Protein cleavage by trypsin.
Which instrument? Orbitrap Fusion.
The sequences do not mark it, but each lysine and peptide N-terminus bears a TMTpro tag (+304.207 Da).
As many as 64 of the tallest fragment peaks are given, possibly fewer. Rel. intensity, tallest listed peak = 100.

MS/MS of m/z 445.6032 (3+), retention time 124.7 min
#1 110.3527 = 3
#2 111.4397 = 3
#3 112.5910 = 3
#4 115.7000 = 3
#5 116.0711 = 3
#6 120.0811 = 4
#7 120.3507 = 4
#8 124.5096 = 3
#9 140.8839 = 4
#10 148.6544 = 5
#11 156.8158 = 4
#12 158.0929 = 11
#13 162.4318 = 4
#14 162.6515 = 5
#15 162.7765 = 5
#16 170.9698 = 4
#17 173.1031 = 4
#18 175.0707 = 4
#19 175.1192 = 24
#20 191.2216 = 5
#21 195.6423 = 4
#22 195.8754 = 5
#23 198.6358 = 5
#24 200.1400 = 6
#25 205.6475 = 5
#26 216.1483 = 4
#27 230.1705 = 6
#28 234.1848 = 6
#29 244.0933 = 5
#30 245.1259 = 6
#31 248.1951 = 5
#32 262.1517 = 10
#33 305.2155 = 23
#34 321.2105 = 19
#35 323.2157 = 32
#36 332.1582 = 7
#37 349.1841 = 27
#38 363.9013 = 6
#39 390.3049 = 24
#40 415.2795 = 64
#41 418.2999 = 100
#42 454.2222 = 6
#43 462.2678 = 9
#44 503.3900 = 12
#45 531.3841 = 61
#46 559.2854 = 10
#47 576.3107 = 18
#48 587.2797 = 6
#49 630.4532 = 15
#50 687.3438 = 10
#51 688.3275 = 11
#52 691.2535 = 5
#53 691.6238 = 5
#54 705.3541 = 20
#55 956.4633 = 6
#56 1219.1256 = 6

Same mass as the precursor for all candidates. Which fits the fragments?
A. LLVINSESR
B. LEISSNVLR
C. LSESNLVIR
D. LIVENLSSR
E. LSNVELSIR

Which one? D, LIVENLSSR.

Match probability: 99%
Labelled peaks: {"y1-NH3": 158.0929, "internal SS": 175.0707, "y1": 175.1192, "internal EN": 244.0933, "y2-NH3": 245.1259, "y2": 262.1517, "whole tag": 305.2155, "y3-NH3": 332.1582, "y3": 349.1841, "a1": 390.3049, "b1": 418.2999, "y4": 462.2678, "a2": 503.3900, "b2": 531.3841, "y5-NH3": 559.2854, "y5": 576.3107, "b3": 630.4532, "y6-H2O": 687.3438, "y6-NH3": 688.3275, "y6": 705.3541}